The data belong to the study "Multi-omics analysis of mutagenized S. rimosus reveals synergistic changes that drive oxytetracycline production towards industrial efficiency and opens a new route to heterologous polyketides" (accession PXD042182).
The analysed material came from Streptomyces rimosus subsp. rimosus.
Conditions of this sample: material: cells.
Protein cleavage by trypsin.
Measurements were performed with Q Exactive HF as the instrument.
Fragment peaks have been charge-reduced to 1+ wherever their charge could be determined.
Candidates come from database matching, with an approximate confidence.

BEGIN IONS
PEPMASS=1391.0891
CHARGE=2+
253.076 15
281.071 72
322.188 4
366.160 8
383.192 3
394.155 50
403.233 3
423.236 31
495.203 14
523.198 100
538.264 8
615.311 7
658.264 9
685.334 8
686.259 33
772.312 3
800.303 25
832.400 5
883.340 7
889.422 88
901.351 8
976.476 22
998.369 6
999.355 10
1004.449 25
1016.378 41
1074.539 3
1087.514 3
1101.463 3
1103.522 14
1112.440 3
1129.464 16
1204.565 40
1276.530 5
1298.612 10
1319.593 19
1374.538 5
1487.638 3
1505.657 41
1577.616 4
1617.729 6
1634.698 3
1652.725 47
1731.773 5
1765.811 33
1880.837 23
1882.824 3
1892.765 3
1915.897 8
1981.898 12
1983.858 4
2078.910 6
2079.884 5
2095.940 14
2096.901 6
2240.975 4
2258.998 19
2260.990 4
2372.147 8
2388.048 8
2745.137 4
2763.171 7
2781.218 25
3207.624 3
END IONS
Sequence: C(pyrocam)HLEYNTDLFDADTVDGFFDTFR
Estimated probability: 0.75
Close rivals: none found
Peak identities: 322.188 = y2+; 423.236 = y3+; 538.264 = y4+; 685.334 = y5+; 832.400 = y6+; 889.422 = y7+; 1004.449 = y8+; 1103.522 = y9+; 1204.565 = y10+; 1319.593 = y11+; 1505.657 = y13+; 1652.725 = y14+; 1765.811 = y15+; 1880.837 = y16+; 1981.898 = y17+; 2095.940 = y18+; 2258.998 = y19+; 2388.048 = y20+; 281.071 = b2+; 394.155 = b3+; 523.198 = b4+; 686.259 = b5+; 800.303 = b6+; 901.351 = b7+; 1016.378 = b8+; 1129.464 = b9+; 1276.530 = b10+; 1577.616 = b13+; 1892.765 = b16+; 1487.638 = y13-H2O+; 2078.910 = y18-NH3+; 2240.975 = y19-H2O+; 883.340 = b7-H2O+; 998.369 = b8-H2O+; 999.355 = b8-NH3+; 1112.440 = b9-NH3+; 1374.538 = b11-NH3+; 253.076 = a2+; 366.160 = a3+; 495.203 = a4+; 658.264 = a5+; 772.312 = a6+; 1101.463 = a9+